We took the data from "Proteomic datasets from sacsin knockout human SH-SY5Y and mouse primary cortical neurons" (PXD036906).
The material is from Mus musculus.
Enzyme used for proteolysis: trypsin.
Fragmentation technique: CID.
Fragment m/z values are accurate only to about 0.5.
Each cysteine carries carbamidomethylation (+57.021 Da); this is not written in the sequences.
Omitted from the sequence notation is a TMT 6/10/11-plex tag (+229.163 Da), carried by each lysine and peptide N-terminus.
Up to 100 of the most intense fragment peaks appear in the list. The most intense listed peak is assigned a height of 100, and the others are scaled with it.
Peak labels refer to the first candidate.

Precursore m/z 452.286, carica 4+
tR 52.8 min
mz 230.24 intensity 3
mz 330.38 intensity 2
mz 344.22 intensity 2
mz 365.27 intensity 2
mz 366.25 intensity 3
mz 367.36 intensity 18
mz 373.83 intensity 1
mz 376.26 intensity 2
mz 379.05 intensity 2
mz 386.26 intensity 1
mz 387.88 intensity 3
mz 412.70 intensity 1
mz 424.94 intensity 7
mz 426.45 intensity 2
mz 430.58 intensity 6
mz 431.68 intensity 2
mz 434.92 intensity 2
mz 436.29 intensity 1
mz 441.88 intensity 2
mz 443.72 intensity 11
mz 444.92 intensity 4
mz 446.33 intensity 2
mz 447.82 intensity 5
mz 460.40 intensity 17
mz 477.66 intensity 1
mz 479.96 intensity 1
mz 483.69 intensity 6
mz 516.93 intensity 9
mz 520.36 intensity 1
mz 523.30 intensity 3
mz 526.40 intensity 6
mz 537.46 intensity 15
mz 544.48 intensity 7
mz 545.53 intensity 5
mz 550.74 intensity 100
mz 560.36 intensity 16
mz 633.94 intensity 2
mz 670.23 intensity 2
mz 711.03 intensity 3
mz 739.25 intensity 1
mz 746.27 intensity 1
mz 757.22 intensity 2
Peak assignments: 367.36 = y2^2 | 376.26 = y1 | 387.88 = b5^2 | 424.94 = y3^2 | 460.40 = y4^2 | 516.93 = y5^2 | 523.30 = b3-NH3 | 537.46 = b8^2 | 560.36 = y6^2 | 711.03 = y9^2
Ranking:
#1 RPGFSIADKK, 99%
Elemental formula: C74[13C]12H143N18[15N]3O20; Matched intensity: 33%; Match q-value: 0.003; Source protein: Large ribosomal subunit protein uL5 (Rpl11, Q9CXW4); Cleavage: one end was not made by the enzyme